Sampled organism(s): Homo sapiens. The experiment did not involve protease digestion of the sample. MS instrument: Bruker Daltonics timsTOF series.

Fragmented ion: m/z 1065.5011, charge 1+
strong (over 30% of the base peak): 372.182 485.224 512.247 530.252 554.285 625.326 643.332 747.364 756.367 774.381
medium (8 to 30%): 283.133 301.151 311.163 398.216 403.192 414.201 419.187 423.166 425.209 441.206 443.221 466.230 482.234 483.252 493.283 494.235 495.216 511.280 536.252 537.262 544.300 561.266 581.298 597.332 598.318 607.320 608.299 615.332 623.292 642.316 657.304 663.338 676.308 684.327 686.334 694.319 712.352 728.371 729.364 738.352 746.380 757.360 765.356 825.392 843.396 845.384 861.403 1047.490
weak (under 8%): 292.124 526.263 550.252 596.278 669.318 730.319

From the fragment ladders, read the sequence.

The precursor is at m/z 1065.5011, its charge is 1+, and its neutral mass is 1064.494 Da.

From the C-terminus, the y series, with water plus one proton (19.018) as its origin:
y2 292.124: +273.106 = a gap that could be S + W
y3 423.166: +131.042 = M
y4 536.252: +113.086 = L/I
y5 623.292: +87.040 = S
y6 694.319: +71.027 = A
y7 765.356: +71.037 = A
Remaining mass between the last y ion and MH+: 300.15 = an unresolved gap

b series from the N-terminal end, starting value H+ (1.007):
b ion 301.151: +300.144 = an unresolved gap
b ion 372.182: +71.031 = A
b ion 443.221: +71.039 = A
b ion 530.252: +87.031 = S
b ion 643.332: +113.080 = L/I
b ion 774.381: +131.049 = M
b ion 861.403: +87.022 = S
From the final b ion to the full peptide (MH+, water subtracted): 186.09 = W

Combined: {300.144}AASLMSW. These steps give only the mass of each gap. L = Leu or Ile.

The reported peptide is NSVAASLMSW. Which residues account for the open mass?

Gap 300.144 -> NSV (300.143)
Its calculated mass is 1064.496 Da, and the precursor gives 1064.494.

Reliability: 0.99
Peak identities: [(292.124, "y2"), (301.151, "b3"), (372.182, "b4"), (403.192, "ASLM internal"), (419.187, "SLMS internal"), (423.166, "y3"), (425.209, "b5-18"), (443.221, "b5"), (512.247, "b6-18"), (530.252, "b6"), (536.252, "y4"), (615.332, "a7"), (623.292, "y5"), (625.326, "b7-18"), (643.332, "b7"), (676.308, "y6-18"), (694.319, "y6"), (746.380, "a8"), (747.364, "y7-18"), (756.367, "b8-18"), (757.360, "b8-17"), (765.356, "y7"), (774.381, "b8"), (843.396, "b9-18"), (861.403, "b9"), (1047.490, "precursor-18")]